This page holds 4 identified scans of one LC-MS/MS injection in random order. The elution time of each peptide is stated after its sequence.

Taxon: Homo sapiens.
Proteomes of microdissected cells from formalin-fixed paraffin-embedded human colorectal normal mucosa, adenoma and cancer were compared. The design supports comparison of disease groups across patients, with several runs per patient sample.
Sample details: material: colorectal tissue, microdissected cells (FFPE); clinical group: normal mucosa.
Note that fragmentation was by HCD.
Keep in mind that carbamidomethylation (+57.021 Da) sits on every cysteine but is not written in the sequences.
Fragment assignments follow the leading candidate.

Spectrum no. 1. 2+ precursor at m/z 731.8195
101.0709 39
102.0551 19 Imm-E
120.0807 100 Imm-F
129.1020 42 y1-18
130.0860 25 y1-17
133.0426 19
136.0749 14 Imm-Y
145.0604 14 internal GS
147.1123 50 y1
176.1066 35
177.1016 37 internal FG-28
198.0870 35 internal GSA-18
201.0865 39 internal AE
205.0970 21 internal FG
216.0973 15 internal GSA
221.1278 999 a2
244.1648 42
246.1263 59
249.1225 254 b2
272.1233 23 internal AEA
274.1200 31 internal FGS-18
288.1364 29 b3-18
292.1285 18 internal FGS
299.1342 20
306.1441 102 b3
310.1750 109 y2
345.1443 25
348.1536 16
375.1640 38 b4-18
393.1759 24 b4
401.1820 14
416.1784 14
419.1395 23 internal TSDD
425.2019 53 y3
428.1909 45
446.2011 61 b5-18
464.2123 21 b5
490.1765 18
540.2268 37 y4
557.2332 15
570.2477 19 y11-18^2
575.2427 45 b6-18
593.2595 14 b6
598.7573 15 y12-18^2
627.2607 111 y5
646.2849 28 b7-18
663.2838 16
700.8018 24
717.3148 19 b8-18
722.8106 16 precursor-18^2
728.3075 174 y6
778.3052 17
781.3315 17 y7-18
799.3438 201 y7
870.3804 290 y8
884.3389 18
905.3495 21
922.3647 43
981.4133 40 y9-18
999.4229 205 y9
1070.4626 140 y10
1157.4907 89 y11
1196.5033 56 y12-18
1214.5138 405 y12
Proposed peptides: {"TFGSAEAATSDDYK": "99%"}
Elution time: 72.6 minutes

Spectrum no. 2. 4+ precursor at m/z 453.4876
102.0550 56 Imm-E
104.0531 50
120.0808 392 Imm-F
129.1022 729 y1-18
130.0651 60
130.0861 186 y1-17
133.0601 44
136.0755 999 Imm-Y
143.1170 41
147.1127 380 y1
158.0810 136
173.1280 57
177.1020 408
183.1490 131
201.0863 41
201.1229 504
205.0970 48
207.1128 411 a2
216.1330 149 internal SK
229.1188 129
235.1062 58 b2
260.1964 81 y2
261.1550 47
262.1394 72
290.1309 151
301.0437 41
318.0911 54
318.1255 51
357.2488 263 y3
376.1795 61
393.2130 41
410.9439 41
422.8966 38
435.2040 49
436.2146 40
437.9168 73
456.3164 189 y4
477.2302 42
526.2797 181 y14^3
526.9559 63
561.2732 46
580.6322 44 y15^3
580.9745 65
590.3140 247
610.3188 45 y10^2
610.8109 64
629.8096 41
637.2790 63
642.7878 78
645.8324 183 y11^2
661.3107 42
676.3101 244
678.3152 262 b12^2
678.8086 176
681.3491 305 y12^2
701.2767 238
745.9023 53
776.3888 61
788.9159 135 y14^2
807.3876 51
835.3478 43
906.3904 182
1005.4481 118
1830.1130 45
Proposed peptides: {"AYSKAAFERESDVPLK": "99%"}
Elution time: 85.7 minutes

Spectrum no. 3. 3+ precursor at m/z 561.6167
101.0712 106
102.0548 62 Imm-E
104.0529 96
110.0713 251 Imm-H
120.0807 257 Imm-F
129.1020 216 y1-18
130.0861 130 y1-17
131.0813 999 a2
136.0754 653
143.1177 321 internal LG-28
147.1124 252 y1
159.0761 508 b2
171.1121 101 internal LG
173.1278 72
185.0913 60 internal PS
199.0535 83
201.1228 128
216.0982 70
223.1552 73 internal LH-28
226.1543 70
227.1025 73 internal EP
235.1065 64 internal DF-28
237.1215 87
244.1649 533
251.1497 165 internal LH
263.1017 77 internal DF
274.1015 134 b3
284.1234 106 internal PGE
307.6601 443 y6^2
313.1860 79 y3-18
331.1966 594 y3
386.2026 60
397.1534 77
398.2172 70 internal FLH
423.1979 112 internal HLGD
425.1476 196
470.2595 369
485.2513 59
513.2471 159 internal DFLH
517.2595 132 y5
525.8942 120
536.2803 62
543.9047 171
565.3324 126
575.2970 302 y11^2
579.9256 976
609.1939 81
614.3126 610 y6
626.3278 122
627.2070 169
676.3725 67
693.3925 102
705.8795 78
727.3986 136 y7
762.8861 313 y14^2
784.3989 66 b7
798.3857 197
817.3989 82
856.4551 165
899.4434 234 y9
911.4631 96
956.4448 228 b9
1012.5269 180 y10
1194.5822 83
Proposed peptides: {"SADFLHLGDLPGEPSK": "98%"}
Elution time: 160.5 minutes

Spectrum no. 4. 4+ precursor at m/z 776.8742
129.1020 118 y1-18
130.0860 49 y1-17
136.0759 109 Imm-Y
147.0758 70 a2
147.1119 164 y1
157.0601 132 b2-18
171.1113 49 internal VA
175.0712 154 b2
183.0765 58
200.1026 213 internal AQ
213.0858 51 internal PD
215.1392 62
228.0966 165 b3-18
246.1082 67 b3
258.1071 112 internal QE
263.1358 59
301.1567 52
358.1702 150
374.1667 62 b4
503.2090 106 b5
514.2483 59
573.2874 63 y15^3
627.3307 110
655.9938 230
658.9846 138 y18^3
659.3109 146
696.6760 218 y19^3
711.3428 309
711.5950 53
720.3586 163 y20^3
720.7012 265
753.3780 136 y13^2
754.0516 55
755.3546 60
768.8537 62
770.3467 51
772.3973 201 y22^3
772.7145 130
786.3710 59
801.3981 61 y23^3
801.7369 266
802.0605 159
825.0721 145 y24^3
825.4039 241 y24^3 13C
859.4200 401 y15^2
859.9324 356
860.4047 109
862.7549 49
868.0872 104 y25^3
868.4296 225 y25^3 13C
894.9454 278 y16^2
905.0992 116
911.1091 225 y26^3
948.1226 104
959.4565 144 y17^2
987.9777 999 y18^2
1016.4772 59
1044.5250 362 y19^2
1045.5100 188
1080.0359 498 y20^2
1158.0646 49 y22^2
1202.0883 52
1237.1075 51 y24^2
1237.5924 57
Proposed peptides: {"SSAQEEASGVALGEAPDHSYESLRVTSAQK": "99%"}
Elution time: 118.7 minutes